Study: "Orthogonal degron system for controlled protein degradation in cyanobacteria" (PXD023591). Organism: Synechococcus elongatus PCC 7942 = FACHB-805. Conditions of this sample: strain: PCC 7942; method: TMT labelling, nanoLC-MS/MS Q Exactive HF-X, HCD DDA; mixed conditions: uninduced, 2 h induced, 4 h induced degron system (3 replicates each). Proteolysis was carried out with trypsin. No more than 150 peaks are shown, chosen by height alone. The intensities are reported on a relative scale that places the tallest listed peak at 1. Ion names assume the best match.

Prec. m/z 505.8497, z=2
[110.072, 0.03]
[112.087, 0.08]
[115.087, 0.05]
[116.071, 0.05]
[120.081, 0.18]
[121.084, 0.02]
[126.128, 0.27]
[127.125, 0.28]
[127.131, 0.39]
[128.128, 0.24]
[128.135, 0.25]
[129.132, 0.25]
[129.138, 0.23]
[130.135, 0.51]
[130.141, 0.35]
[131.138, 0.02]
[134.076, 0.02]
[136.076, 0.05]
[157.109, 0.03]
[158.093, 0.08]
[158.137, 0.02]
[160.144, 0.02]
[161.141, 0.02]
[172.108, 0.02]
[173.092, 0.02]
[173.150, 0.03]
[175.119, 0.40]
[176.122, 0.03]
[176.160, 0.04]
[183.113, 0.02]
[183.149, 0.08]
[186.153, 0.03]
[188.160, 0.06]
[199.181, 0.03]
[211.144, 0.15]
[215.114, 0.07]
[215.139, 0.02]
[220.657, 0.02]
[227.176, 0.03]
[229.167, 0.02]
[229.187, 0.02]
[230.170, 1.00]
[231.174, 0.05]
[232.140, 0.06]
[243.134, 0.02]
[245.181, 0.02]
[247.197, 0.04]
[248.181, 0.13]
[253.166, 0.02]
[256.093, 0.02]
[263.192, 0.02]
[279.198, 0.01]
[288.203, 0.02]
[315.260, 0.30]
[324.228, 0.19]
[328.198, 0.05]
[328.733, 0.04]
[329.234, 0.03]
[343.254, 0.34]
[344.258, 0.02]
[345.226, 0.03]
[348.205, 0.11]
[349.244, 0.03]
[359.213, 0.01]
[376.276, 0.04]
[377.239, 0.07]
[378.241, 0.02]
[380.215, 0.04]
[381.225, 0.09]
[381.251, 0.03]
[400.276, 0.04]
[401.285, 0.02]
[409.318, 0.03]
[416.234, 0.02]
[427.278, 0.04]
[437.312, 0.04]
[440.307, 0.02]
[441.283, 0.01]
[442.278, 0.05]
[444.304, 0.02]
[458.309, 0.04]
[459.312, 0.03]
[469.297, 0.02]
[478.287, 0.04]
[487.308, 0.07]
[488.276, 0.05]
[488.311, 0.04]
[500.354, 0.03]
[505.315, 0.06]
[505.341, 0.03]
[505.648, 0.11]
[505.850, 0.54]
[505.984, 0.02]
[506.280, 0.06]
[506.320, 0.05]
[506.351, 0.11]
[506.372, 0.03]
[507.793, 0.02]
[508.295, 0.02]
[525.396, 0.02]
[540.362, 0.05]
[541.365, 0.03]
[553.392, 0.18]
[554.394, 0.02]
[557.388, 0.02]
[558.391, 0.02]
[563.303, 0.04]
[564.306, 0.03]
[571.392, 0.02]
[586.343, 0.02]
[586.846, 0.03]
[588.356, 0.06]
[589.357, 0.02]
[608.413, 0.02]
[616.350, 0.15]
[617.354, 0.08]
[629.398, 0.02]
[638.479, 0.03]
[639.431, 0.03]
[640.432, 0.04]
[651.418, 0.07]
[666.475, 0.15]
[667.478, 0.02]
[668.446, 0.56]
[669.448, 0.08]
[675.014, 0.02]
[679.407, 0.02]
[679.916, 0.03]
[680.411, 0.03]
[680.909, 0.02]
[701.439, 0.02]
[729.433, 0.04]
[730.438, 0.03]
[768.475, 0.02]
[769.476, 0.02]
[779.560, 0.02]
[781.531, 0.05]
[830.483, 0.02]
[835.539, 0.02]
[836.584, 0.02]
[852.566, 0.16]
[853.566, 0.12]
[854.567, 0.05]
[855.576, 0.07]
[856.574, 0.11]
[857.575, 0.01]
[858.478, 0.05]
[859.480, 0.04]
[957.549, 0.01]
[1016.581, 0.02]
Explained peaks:
- 175.119: y1 +R
- 232.140: y2 +G
- 345.226: y3 +I
- 458.309: y4 +L
- 571.392: y5 +L
- 668.446: y6 +P
- 343.254: b1 +(tmt)-I
- 440.307: b2 +P
- 553.392: b3 +L
- 666.475: b4 +L
- 779.560: b5 +I
- 836.584: b6 +G
- 157.109: y1-H2O
- 158.093: y1-NH3
- 215.114: y2-NH3
- 328.198: y3-NH3
- 441.283: y4-NH3
- 651.418: y6-NH3
- 315.260: a1
- 525.396: a3
- 638.479: a4
- 505.850: prec^2+
- 324.228: int. PLL
- 437.312: int. PLLI
- 112.087: immonium R-NH3
- 230.170: whole tag
- 126.128: tag reporter
- 127.125: tag reporter
- 127.131: tag reporter
- 128.128: tag reporter
- 128.135: tag reporter
- 129.132: tag reporter
- 129.138: tag reporter
- 130.135: tag reporter
- 130.141: tag reporter
- 131.138: tag reporter
- 176.122: y1 isotope
- 231.174: whole tag isotope
- 344.258: b1 isotope
- 554.394: b3 isotope
- 667.478: b4 isotope
- 669.448: y6 isotope
Shortlist:
  (tmt)-IPLLIGR	0.99
Mods: a TMT 6/10/11-plex tag on the N-terminus; Theoretical neutral mass: 1009.6851 Da; Precursor mass error: -0.2 ppm; Bonds covered: 6 of 6; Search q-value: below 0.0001; Protein: Aconitate hydratase B (Synpcc7942_0903, Q31PT6)